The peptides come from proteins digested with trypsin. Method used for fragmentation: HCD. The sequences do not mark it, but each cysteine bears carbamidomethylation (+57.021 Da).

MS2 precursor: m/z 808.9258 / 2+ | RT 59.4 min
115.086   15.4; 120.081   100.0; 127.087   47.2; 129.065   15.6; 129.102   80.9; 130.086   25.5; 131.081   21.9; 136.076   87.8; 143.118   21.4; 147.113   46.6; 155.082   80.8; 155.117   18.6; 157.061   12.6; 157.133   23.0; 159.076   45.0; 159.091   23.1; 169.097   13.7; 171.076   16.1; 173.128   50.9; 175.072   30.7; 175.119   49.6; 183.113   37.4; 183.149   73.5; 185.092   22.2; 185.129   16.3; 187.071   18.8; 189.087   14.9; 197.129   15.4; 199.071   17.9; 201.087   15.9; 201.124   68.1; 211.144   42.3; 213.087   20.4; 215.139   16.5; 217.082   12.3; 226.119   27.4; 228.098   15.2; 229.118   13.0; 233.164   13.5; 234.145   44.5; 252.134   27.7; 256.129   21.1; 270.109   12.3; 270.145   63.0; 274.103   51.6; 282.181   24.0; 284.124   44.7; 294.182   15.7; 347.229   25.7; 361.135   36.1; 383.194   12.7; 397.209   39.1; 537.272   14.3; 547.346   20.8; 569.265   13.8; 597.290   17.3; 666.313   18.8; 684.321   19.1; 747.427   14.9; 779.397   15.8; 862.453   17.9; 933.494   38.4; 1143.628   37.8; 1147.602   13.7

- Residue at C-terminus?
  K, lysine.

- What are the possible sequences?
  * LSSADPIADAESIISK	confident

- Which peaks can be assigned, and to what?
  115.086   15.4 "unassigned"; 120.081   100.0 "unassigned"; 127.087   47.2 "unassigned"; 129.065   15.6 "unassigned"; 129.102   80.9 "y(1)-H2O"; 130.086   25.5 "y(1)-NH3"; 131.081   21.9 "unassigned"; 136.076   87.8 "unassigned"; 143.118   21.4 "unassigned"; 147.113   46.6 "y(1)"; 155.082   80.8 "unassigned"; 155.117   18.6 "unassigned"; 157.061   12.6 "unassigned"; 157.133   23.0 "unassigned"; 159.076   45.0 "unassigned"; 159.091   23.1 "unassigned"; 169.097   13.7 "unassigned"; 171.076   16.1 "unassigned"; 173.128   50.9 "a(2)"; 175.072   30.7 "unassigned"; 175.119   49.6 "unassigned"; 183.113   37.4 "b(2)-H2O"; 183.149   73.5 "unassigned"; 185.092   22.2 "unassigned"; 185.129   16.3 "unassigned"; 187.071   18.8 "unassigned"; 189.087   14.9 "unassigned"; 197.129   15.4 "unassigned"; 199.071   17.9 "unassigned"; 201.087   15.9 "unassigned"; 201.124   68.1 "b(2)"; 211.144   42.3 "unassigned"; 213.087   20.4 "unassigned"; 215.139   16.5 "unassigned"; 217.082   12.3 "unassigned"; 226.119   27.4 "unassigned"; 228.098   15.2 "unassigned"; 229.118   13.0 "unassigned"; 233.164   13.5 "unassigned"; 234.145   44.5 "y(2)"; 252.134   27.7 "unassigned"; 256.129   21.1 "unassigned"; 270.109   12.3 "unassigned"; 270.145   63.0 "b(3)-H2O"; 274.103   51.6 "internal SAD"; 282.181   24.0 "internal PIA"; 284.124   44.7 "internal ADP"; 294.182   15.7 "unassigned"; 347.229   25.7 "y(3)"; 361.135   36.1 "internal SSAD"; 383.194   12.7 "unassigned"; 397.209   39.1 "internal ADPI"; 537.272   14.3 "unassigned"; 547.346   20.8 "y(5)"; 569.265   13.8 "unassigned"; 597.290   17.3 "internal PIADAE"; 666.313   18.8 "unassigned"; 684.321   19.1 "unassigned"; 747.427   14.9 "y(7)"; 779.397   15.8 "unassigned"; 862.453   17.9 "y(8)"; 933.494   38.4 "y(9)"; 1143.628   37.8 "y(11)"; 1147.602   13.7 "unassigned"

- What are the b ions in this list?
  b2.

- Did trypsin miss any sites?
  Missed cleavages: none.